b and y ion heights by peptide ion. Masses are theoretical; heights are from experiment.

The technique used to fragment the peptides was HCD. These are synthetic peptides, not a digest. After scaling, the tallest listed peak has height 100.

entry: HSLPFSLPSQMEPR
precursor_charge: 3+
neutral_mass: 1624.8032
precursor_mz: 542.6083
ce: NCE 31
peak_mz: [175.119,218.121,225.098,272.172,291.655,330.660,338.182,374.176,401.214,422.703,435.235,532.255,582.303,669.336,726.353,747.345,782.420,844.398,957.482,966.504,1044.514,1094.563]
y: [53,8,23,64,1,1,46,1,14,53,12,16,23,28,2,39,17,100,4,1,1,1]
annotation: ["y(1)","b(4)++","b(2)","y(2)","b(5)++","y(5)++","b(3)","y(6)++","y(3)","y(7)++","b(4)","y(4)","b(5)","b(6)","b(13)++","y(6)","b(7)","y(7)","y(8)","b(9)","y(9)","b(10)"]

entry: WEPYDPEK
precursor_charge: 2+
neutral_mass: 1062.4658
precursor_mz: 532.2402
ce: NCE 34
peak_mz: [147.113,276.155,316.129,373.208,374.679,488.235,651.298,748.351,877.394]
y: [22,5,14,100,16,16,11,83,5]
annotation: ["y(1)","y(2)","b(2)","y(3)","y(6)++","y(4)","y(5)","y(6)","y(7)"]

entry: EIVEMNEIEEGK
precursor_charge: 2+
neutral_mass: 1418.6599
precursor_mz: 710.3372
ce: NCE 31
peak_mz: [147.113,204.134,243.134,333.177,342.202,462.219,471.245,575.304,589.274,704.346,818.389,845.371,949.430,1078.472,1177.541]
y: [100,95,58,39,18,19,12,20,1,7,19,1,21,28,9]
annotation: ["y(1)","y(2)","b(2)","y(3)","b(3)","y(4)","b(4)","y(5)","y(10)++","y(6)","y(7)","b(7)","y(8)","y(9)","y(10)"]

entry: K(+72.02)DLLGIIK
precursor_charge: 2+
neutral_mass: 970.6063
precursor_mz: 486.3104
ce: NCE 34
peak_mz: [147.113,260.197,272.197,316.150,373.281,386.252,429.234,430.302,542.318,543.386,599.340,656.471,712.424,771.497]
y: [59,70,100,72,9,4,51,57,7,39,21,53,9,85]
annotation: ["y(1)","y(2)","y(5)++","b(2)","y(3)","y(7)++","b(3)","y(4)","b(4)","y(5)","b(5)","y(6)","b(6)","y(7)"]